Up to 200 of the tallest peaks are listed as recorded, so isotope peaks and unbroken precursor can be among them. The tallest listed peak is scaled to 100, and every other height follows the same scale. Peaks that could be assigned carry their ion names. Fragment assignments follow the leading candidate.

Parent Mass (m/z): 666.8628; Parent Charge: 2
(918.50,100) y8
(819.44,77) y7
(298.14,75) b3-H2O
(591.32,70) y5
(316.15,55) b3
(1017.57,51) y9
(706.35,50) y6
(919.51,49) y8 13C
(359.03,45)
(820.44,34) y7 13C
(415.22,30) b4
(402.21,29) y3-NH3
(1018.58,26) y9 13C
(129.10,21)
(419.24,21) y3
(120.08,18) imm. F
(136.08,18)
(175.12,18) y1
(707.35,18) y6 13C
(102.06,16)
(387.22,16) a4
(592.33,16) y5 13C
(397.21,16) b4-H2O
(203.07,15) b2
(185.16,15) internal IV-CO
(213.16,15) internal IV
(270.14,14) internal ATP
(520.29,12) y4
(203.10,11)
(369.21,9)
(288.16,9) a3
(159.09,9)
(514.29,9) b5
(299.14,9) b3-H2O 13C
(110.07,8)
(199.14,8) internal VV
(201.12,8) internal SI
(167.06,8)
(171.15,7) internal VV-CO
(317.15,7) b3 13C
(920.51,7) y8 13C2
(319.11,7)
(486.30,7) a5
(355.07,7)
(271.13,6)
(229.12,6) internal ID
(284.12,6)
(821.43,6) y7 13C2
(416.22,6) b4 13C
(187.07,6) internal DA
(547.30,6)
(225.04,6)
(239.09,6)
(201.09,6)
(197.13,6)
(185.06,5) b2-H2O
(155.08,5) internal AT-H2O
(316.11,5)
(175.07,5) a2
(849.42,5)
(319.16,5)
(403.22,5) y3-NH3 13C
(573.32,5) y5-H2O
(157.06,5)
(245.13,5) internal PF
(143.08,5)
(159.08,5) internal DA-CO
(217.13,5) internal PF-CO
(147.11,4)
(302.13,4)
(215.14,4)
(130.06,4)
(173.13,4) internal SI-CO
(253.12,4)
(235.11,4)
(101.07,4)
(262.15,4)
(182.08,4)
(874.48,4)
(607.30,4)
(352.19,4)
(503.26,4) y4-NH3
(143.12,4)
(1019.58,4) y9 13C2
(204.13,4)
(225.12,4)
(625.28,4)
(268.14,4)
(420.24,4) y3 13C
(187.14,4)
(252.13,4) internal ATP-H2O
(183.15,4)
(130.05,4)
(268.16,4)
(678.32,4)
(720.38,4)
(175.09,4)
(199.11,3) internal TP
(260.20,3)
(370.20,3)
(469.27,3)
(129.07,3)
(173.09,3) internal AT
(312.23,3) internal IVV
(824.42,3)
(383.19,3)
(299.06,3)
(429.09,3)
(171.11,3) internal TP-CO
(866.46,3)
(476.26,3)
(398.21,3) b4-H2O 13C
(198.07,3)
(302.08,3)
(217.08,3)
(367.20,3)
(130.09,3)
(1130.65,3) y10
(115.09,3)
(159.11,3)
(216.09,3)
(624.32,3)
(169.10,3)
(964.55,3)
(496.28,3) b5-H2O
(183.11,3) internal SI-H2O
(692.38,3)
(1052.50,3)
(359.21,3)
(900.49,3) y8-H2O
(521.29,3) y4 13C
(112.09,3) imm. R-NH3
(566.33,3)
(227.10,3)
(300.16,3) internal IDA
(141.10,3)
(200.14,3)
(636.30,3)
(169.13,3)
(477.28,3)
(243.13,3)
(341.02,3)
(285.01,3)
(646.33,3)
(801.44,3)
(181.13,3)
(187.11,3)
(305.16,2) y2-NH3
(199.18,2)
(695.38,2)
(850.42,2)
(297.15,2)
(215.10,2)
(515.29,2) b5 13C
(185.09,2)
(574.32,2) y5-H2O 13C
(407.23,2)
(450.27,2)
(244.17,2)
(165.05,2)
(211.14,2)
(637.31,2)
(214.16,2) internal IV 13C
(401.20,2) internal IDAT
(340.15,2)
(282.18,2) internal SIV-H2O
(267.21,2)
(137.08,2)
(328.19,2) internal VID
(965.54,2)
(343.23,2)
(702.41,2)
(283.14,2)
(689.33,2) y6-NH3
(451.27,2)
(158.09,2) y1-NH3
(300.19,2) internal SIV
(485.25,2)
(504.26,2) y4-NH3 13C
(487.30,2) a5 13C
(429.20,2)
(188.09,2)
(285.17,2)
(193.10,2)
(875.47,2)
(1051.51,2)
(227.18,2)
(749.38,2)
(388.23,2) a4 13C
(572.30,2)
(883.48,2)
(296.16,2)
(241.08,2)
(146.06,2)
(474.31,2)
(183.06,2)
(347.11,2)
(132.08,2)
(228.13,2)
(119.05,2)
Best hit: N(deam)SIVVIDATPFR 99%
Modified residues: deamidation on N1 | Chemical formula: C60H97N15O19 | Monoisotopic mass: 1331.7085 Da | Cleavages seen: 9 of 11 | Protein: Small ribosomal subunit protein eS8 (RpS8, Q8MLY8) | Protein positions: 99-110 | Precursor neutral mass: 1331.711 Da

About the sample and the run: The sample was taken from Drosophila melanogaster. Proteins were digested with trypsin. MS2 spectra: HCD, acquired on Q Exactive.